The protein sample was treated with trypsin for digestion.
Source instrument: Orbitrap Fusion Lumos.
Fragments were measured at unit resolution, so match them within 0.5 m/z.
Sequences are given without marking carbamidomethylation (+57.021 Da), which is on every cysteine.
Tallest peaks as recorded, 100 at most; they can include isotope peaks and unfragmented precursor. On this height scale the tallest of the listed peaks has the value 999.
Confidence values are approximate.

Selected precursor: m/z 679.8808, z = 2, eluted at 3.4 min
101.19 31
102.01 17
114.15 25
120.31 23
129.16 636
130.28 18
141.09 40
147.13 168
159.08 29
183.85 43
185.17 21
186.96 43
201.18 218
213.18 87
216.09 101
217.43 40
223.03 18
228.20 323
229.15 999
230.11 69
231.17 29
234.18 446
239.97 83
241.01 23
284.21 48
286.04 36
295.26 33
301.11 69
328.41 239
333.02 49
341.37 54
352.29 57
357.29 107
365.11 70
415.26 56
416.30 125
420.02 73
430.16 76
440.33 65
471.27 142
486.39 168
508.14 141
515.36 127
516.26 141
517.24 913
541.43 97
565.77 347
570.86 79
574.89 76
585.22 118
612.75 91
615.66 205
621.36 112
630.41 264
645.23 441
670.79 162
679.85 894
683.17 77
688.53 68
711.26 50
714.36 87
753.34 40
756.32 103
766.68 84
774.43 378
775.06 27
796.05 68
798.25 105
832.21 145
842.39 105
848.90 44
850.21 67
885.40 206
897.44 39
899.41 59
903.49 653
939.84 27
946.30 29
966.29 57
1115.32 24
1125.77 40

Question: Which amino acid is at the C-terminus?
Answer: It is lysine (K).

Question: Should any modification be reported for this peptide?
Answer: No, none to report.

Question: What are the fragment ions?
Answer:
147.13 y1
234.18 y2
517.24 y5
645.23 y6
774.43 y7
903.49 y8
516.26 y9++
565.77 y10++
630.41 y11++
229.15 b2
585.22 b5
714.36 b6
842.39 b7
1125.77 b10
129.16 y1-H2O
216.09 y2-H2O
885.40 y8-H2O
621.36 y11-H2O++
201.18 a2
670.79 prec-H2O++

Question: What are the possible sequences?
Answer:
- VEVKEEKPSVSK [high, 99%]

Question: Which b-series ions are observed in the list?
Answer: b2, b5, b6, b7 and b10.

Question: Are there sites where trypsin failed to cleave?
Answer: The sequence shows 1: after K4.

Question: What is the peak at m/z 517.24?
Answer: For m/z 517.24, the assignment is y5: the last 5 residues (PSVSK), charge 1+.

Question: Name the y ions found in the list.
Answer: y1, y2, y5, y6, y7, y8, y9, y10 and y11.